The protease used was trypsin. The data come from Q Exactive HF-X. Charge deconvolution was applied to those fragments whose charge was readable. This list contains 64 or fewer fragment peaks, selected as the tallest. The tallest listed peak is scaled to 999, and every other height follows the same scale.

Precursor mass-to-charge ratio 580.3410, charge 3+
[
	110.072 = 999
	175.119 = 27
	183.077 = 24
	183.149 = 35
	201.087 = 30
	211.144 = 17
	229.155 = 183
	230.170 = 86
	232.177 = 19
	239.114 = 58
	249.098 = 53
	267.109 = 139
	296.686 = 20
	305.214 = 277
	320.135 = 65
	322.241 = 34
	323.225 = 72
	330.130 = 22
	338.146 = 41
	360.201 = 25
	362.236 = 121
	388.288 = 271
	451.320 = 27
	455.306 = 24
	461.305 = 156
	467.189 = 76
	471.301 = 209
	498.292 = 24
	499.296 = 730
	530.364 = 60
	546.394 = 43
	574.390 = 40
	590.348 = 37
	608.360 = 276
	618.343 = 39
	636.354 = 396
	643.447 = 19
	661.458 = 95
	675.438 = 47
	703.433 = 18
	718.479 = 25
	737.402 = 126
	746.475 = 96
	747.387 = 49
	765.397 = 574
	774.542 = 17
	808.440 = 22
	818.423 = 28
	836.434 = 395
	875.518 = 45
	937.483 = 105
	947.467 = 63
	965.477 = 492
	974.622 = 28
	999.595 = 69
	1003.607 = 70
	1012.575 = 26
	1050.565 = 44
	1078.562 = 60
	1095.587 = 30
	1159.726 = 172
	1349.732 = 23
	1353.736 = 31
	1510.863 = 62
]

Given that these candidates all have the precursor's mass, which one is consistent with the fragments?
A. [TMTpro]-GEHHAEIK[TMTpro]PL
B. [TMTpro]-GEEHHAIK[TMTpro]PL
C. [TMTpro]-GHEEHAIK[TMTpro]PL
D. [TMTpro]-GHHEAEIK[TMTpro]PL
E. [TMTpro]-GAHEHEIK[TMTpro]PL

Best fit: D

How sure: high, 98%
Assignments: imm. H = 110.072; internal EA-H2O = 183.077; internal EA = 201.087; y2-H2O = 211.144; y2 = 229.155; internal HE-CO = 239.114; internal HE-H2O = 249.098; internal HE = 267.109; tag ion = 305.214; internal HEA-H2O = 320.135; internal EAE = 330.130; internal HEA = 338.146; b1 = 362.236; internal HEAE = 467.189; a2 = 471.301; b2 = 499.296; internal K[TMTpro]P = 530.364; internal IK[TMTpro] = 546.394; a3 = 608.360; b3-H2O = 618.343; b3 = 636.354; y3-H2O = 643.447; y3 = 661.458; internal EIK[TMTpro] = 675.438; a4 = 737.402; internal AEIK[TMTpro] = 746.475; b4-H2O = 747.387; b4 = 765.397; y4 = 774.542; a5 = 808.440; b5-H2O = 818.423; b5 = 836.434; a6 = 937.483; b6-H2O = 947.467; b6 = 965.477; y6 = 974.622; a7 = 1050.565; b7 = 1078.562; b8 = 1510.863